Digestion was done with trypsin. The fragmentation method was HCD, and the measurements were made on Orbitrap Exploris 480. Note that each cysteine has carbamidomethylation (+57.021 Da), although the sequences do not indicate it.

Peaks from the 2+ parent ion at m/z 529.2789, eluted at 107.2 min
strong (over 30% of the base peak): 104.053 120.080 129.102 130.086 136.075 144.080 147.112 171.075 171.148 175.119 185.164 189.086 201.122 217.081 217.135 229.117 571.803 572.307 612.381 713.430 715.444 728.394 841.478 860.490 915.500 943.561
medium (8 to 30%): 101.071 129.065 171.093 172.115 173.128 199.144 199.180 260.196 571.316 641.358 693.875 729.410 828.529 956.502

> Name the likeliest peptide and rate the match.
#1 TDLSSFFLK, 99%

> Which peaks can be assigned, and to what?
147.11 = y1 +K; 260.20 = y2 +L; 641.36 = y5 +SFF; 728.39 = y6 +S; 841.48 = y7 +L; 956.50 = y8 +D; 217.08 = b2 +TD; 129.10 = y1-H2O; 130.09 = y1-NH3; 189.09 = a2; 120.08 = Imm-F

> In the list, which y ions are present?
y1, y2, y5, y6, y7 and y8.

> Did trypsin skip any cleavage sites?
No missed sites.

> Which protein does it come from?
Thiol peroxidase (tpx, A0A412XU27, Bacteroides intestinalis), residues 32 to 40.

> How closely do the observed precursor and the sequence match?
The theoretical m/z is 529.2819, which gives an error of -5.6 ppm.